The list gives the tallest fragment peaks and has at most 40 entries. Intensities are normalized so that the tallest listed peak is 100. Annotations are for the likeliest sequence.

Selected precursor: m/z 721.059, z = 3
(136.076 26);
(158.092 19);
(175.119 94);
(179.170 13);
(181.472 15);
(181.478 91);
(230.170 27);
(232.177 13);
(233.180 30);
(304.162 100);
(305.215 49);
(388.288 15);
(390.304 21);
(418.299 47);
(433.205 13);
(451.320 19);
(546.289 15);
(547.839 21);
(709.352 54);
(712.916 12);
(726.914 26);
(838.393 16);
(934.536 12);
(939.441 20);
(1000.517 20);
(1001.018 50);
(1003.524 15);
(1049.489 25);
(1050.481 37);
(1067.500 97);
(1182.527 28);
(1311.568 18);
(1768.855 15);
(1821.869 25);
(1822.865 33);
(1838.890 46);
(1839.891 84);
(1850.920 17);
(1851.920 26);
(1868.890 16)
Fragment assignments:
| m/z | ion |
|---|---|
| 175.119 | y1 |
| 304.162 | y2 |
| 433.205 | y3 |
| 546.289 | y4 |
| 709.352 | y5 |
| 838.393 | y6 |
| 939.441 | y7 |
| 1067.500 | y8 |
| 1182.527 | y9 |
| 1311.568 | y10 |
| 418.299 | b1 |
| 547.839 | b4 2+ |
| 726.914 | b7 2+ |
| 158.092 | y1-NH3 |
| 1049.489 | y8-H2O |
| 1050.481 | y8-NH3 |
| 390.304 | a1 |
| 136.076 | imm(Y) |
| 305.215 | intact tag |
Sequences that fit: {"[TMTpro]-LK[TMTpro]EDQTEYLEER": "very strong, 99%"}
Elemental formula: C82[13C]14H155N19[15N]4O32; Calculated monoisotopic mass: 2160.1560 Da; Share of listed intensity explained: 55%; Cleavages seen: 11 of 11; Precursor neutral mass: 2160.155 Da; Specificity: one end was not made by the enzyme

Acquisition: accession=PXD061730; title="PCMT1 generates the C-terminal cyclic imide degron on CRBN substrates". Species listed for the study: Homo sapiens and Mus musculus. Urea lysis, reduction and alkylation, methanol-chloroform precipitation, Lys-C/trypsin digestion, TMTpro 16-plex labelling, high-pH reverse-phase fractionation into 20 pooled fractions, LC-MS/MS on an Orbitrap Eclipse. Experimental condition: run type: fraction series; material: hippocampus; tmt channels: wild type and Crbn knockout mice (4 each); fraction: 14. Enzyme: trypsin. Instrument: Orbitrap Eclipse; fragmentation: HCD.